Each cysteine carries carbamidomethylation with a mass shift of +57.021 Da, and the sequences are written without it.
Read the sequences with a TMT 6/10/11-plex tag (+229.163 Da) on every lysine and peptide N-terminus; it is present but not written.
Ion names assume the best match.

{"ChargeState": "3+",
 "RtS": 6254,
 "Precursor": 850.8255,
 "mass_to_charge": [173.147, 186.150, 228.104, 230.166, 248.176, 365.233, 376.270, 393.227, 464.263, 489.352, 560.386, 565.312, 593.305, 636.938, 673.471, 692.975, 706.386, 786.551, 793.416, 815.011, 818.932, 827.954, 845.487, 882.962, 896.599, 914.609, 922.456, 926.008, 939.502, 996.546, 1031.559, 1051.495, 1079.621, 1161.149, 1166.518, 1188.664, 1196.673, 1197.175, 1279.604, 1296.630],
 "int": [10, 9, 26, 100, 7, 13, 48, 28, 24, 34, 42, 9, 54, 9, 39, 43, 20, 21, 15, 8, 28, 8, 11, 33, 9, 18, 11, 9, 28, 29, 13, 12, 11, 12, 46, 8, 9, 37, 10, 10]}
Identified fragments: 376.270 y1 +K; 489.352 y2 +L; 560.386 y3 +A; 673.471 y4 +L; 786.551 y5 +L; 914.609 y6 +Q; 692.975 y8^2 +LK; 815.011 y10^2 +ED; 1079.621 y15^2; 393.227 b1 +Y; 464.263 b2 +A; 593.305 b3 +E; 706.386 b4 +L; 793.416 b5 +S; 922.456 b6 +E; 1051.495 b7 +E; 1166.518 b8 +D; 1279.604 b9 +L; 818.932 b10^2 +K; 882.962 b11^2 +Q; 939.502 b12^2 +L; 1031.559 b14^2 +LA; 365.233 a1; 565.312 a3; 230.166 cleaved tag
Peptide call: YAELSEEDLKQLLALK 99%
Chemical formula: C108[13C]12H199N22[15N]3O34; Monoisotopic mass: 2549.4925 Da; Intensity explained: 78%; Bond coverage: 15 of 15; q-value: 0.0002; From protein: NAD kinase 2, mitochondrial (Nadk2, Q8C5H8); Position in protein: 77-92; Taxon: Mus musculus; Order not shown by the fragments: none

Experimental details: The biological material was derived from Mus musculus. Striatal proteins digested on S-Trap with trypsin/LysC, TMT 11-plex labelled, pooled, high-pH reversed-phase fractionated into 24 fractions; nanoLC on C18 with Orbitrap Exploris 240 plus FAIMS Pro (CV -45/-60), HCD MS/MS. Sample details: run type: fraction series; material: striatum; mixed conditions: vehicle + L-dopa and sitagliptin + L-dopa; fraction: fraction 09. Digest: trypsin. For these measurements the instrument was Orbitrap Exploris 240 and fragmentation was done by HCD.